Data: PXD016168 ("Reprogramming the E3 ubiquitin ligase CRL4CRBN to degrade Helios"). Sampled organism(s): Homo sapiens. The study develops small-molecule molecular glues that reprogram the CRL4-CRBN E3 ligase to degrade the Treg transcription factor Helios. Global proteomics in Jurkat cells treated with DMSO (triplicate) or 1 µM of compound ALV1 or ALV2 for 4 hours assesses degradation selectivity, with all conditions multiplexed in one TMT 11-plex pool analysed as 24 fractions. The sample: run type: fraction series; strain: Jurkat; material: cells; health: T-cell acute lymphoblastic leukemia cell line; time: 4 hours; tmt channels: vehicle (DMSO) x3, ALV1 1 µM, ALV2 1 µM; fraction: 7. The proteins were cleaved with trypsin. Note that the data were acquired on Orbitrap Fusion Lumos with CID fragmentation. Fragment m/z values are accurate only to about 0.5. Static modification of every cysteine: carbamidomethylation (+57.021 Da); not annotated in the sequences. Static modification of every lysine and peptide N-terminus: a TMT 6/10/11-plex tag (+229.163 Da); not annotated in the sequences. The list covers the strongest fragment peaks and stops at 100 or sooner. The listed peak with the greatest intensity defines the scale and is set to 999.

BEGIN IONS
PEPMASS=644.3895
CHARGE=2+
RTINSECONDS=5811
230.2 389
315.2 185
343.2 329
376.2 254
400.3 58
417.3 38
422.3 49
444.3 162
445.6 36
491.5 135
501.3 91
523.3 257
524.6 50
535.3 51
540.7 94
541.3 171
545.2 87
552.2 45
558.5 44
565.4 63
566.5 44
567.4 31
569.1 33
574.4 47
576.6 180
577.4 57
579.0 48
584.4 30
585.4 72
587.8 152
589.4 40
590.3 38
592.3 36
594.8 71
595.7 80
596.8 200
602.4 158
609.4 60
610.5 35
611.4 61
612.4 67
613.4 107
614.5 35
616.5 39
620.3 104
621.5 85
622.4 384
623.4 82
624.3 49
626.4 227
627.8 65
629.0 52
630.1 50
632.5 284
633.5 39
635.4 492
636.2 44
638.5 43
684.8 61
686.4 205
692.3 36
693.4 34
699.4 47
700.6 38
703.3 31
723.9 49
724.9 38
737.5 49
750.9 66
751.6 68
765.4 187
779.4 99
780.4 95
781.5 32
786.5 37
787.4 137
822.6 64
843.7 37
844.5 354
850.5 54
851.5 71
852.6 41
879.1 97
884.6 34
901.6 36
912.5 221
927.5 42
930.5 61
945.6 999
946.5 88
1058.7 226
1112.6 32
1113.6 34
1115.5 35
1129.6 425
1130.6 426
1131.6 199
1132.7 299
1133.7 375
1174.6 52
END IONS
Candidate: ITGTYFK
Certainty: 99%
Other contenders: none
Modified residues: only the fixed ones
Formula: C56[13C]8H100N10[15N]2O15
Mass error: +0.3 ppm
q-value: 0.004
From protein: Alsin (ALS2, Q96Q42)
Position in protein: 1259-1265
Observed mass: 1286.764 Da
Annotation: 376.2 (y1), 523.3 (y2), 686.4 (y3), 787.4 (y4), 844.5 (y5), 945.6 (y6), 343.2 (b1), 444.3 (b2), 501.3 (b3), 602.4 (b4), 765.4 (b5), 912.5 (b6), 927.5 (y6-H2O), 584.4 (b4-H2O), 315.2 (a1), 574.4 (a4), 635.4 (precursor-H2O++), 946.5 (y6 isotope)